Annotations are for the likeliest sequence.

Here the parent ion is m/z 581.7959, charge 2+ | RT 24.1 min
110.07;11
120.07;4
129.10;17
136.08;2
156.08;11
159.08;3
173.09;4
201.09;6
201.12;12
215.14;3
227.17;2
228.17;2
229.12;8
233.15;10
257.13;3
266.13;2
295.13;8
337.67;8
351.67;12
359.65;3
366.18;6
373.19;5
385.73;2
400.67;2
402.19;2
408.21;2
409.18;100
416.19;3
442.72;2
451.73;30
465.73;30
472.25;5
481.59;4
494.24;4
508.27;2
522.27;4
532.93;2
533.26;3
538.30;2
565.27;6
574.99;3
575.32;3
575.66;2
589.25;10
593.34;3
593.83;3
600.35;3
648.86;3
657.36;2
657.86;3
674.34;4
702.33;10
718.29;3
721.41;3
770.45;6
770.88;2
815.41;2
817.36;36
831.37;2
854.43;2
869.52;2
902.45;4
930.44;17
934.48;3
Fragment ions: y1 +T = 120.07 | y2 +L = 233.15 | y8 = 934.48 | b2 +VE = 229.12 | b3 +H = 366.18 | b4 +Q = 494.24 | b5 +A = 565.27 | b6 +H = 702.33 | b6++ = 351.67 | b7 +D = 817.36 | b7++ = 409.18 | b8 +I = 930.44 | b8++ = 465.73 | b9++ +L = 522.27 | y2-H2O = 215.14 | b7-NH3++ = 400.67 | a2 = 201.12 | a6 = 674.34 | a8 = 902.45 | internal IL = 227.17 | internal HQ = 266.13 | immonium H = 110.07
Putative peptide: VEHQAHDILT, almost certain, 99%
Formula: C50H79N15O17
Matched intensity: 61%
Cleavages seen: 8 of 9
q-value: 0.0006
Protein: 26S proteasome non-ATPase regulatory subunit 13 (PSMD13, Q9UNM6)
Location: 367-376
Organism: Homo sapiens
Observed mass: 1161.577 Da
Likely interfering peptide: EAVKQGSATVGLKSKTH (3+), giving y1 = 156.08 | b2 = 201.09 | y2 = 257.13 | y4 = 472.25 | y5 = 600.35 | y7 = 770.45 | y8 = 869.52

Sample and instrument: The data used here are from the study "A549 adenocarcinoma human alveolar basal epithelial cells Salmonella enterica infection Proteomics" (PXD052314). Organisms in this study: Escherichia coli and Homo sapiens. Sample conditions: strain: A549; material: cells. Enzyme: none (no digestion step). Peptides were fragmented with HCD and the spectra were recorded on Orbitrap Exploris 480.